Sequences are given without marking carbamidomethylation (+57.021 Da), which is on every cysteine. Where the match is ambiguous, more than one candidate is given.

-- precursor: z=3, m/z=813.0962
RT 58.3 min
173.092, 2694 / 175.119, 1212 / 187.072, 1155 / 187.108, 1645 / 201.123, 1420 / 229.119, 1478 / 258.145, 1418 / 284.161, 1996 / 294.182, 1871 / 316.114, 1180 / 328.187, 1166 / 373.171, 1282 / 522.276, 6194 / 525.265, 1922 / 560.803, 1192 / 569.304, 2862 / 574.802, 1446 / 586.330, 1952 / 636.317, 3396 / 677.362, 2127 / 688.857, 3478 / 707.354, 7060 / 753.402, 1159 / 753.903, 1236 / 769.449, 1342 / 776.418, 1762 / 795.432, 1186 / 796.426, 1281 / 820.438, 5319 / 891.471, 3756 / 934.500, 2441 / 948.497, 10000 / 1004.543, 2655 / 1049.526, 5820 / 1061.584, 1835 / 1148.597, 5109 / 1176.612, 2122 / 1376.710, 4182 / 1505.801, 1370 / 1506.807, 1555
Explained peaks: 294.18 y2; 522.28 y4; 636.32 y5; 707.35 y6; 820.44 y7; 891.47 y8; 948.50 y9; 1061.58 y10; 1176.61 y11; 258.15 b3; 373.17 b4; 934.50 b9; 1049.53 b10; 525.27 b10++; 1148.60 b11; 574.80 b11++; 1376.71 b13; 688.86 b13++; 201.12 int LD-CO; 229.12 int LD; 328.19 int LDV; 677.36 int PHTLLD
Peptide candidates: {"SGLDPHTLLDVLDLGAIANPMFK": "near certain"}
Molecular formula: C110H177N27O33S; Monoisotopic mass: 2436.2723 Da; Precursor error: -2.3 ppm; Explained intensity: 72%; Bonds covered: 14 of 22; Neutral mass: 2436.267 Da; Order taken from the database: S1-L3, P5-L9, P20-M21, F22-K23

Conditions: This sample is of Nicotiana benthamiana origin. Sample details: material: leaf; treatment: AZD-8055 (TOR inhibitor); dose: 10 µM. The protein sample was treated with trypsin for digestion. Spectra were acquired by HCD fragmentation; the instrument was Q Exactive.